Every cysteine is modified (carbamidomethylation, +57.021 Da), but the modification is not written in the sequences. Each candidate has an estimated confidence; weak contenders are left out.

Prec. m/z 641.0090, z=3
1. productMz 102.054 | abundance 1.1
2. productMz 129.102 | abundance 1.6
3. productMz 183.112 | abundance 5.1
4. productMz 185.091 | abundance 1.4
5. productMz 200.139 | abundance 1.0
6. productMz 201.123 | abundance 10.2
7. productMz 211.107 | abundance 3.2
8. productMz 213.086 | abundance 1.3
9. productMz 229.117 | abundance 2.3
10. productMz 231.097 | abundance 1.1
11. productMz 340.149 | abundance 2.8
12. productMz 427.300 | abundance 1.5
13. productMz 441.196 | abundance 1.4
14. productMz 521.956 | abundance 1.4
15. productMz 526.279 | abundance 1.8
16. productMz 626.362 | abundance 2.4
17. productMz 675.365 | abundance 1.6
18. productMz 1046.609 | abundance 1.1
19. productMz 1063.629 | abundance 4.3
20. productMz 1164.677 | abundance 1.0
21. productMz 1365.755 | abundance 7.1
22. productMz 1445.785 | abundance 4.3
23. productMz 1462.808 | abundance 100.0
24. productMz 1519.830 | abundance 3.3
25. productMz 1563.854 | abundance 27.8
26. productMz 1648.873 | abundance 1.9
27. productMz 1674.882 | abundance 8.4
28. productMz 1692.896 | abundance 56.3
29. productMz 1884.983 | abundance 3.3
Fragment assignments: 1462.81 [y13], 1563.85 [y14], 201.12 [a2], 1365.76 [y12], 1063.63 [y9], 1445.79 [y13-NH3], 211.11 [b2-H2O], 340.15 [b3-H2O], 626.36 [y11++], 229.12 [b2], 521.96 [y14+++], 441.20 [b4-H2O], 213.09 [int(ET-H2O)], 1046.61 [y9-NH3], 102.05 [a1], 231.10 [int(ET)], 1164.68 [y10]
Likeliest peptide: EVETPNSTPPRRVQTPL
ID confidence: very strong
Modifications: none; Error: -0.7 ppm; Matched intensity: 66%; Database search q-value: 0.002; Observed mass: 1920.005 Da; Order taken from the database: E1-V2, P9-L17

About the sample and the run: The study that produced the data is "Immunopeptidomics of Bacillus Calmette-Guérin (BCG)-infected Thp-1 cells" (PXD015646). Sample details: organism: Homo sapiens infected with Mycobacterium bovis BCG; strain: THP-1; material: macrophage-like cells (PMA-differentiated); treatment: infection with BCG-GFP; extract: HLA class I-bound peptides (W6/32 immunoprecipitation); fraction: pooled odd HPLC fractions. The experiment did not involve protease digestion of the sample. Instrument for these spectra: Orbitrap Fusion Lumos.